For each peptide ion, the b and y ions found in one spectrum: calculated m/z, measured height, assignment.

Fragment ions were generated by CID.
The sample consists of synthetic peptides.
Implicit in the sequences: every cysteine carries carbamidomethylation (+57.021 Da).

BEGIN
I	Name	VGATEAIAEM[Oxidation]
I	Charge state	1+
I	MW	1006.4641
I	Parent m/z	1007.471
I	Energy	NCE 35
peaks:
295.096,1[y2] 366.133,5[y3] 458.225,4[b5] 479.217,17[y4] 529.262,17[b6] 550.254,15[y5]
642.346,69[b7] 679.297,7[y6] 713.383,54[b8] 780.344,10[y7] 842.425,100[b9] 851.382,4[y8]
908.403,1[y9]
END

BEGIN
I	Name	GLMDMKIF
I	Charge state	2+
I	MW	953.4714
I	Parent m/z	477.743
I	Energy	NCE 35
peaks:
166.086,29[y1] 171.113,18[b2] 279.170,10[y2] 302.153,13[b3] 327.170,3[y5++] 392.690,100[y6++]
395.204,6[b7++] 407.265,11[y3] 417.180,12[b4] 449.232,10[y7++] 538.306,15[y4] 548.221,9[b5]
653.333,59[y5] 676.316,13[b6] 784.373,73[y6] 789.400,72[b7]
END

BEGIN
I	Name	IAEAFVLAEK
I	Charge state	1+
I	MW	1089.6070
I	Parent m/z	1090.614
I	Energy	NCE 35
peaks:
314.171,2[b3] 347.193,6[y3] 385.208,8[b4] 460.277,51[y4] 532.277,15[b5] 559.345,28[y5]
631.345,100[b6] 706.413,24[y6] 744.429,43[b7] 777.451,41[y7] 815.466,55[b8] 906.493,25[y8]
944.509,56[b9] 977.530,5[y9]
END

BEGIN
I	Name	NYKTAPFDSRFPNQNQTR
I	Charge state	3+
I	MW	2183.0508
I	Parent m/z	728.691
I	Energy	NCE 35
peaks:
254.132,1[b4++] 276.167,1[y2] 380.688,1[y6++] 406.208,12[b3] 429.215,2[y7++] 469.224,2[b8++]
502.749,2[y8++] 507.256,9[b4] 518.268,2[y4] 578.293,7[b5] 580.800,4[y9++] 590.791,3[b10++]
624.316,53[y10++] 646.327,4[y5] 664.325,37[b11++] 675.346,5[b6] 681.829,4[y11++] 755.363,2[y12++]
760.370,1[y6] 769.873,4[b13++] 803.890,30[y13++] 822.414,1[b7] 833.902,3[b14++] 839.408,21[y14++]
857.422,12[y7] 889.932,63[y15++] 890.924,100[b15++] 937.441,11[b8] 953.980,2[y16++] 954.953,2[b16++]
1004.491,1[y8] 1005.477,2[b17++] 1035.511,3[y17++] 1180.575,1[b10]
END